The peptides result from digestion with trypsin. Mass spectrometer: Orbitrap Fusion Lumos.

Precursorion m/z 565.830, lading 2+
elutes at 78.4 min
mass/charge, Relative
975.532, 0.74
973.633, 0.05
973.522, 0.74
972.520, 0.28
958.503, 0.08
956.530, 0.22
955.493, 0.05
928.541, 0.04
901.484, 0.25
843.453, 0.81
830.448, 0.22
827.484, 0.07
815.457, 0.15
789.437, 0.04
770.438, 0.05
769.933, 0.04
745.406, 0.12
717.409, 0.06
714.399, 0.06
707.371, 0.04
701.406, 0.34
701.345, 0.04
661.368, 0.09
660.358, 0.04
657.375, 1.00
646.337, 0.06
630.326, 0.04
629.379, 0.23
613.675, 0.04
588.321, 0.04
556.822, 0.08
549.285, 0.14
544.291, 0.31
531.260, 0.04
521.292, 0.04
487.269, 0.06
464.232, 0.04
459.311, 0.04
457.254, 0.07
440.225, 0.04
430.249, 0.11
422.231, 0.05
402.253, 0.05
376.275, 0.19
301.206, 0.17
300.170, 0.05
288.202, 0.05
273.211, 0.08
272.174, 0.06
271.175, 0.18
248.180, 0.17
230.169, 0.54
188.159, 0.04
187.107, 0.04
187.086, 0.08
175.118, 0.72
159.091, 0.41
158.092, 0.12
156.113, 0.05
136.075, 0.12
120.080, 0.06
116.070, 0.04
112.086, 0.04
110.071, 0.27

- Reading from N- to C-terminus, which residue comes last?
  Arginine, symbol R.

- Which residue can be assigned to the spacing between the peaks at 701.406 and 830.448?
  Peak-to-peak difference 129.042; matches glutamate (E), residue mass 129.043.

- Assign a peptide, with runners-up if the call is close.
  1. [TMT6plex]-AEGGLWLR, 99%

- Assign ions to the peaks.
  112.086 is immonium R-NH3; 158.092 is y1-NH3; 159.091 is immonium W; 175.118 is y1; 230.169 is cleaved tag; 271.175 is y2-NH3; 272.174 is internal LW-CO; 273.211 is a1; 288.202 is y2; 300.170 is internal LW; 301.206 is b1; 402.253 is a2; 430.249 is b2; 457.254 is y3-NH3; 487.269 is b3; 544.291 is b4; 556.822 is p-H2O++; 629.379 is a5; 657.375 is b5; 701.406 is y6; 815.457 is a6; 830.448 is y7; 843.453 is b6; 928.541 is a7; 956.530 is b7

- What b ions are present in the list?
  b1, b2, b3, b4, b5, b6 and b7.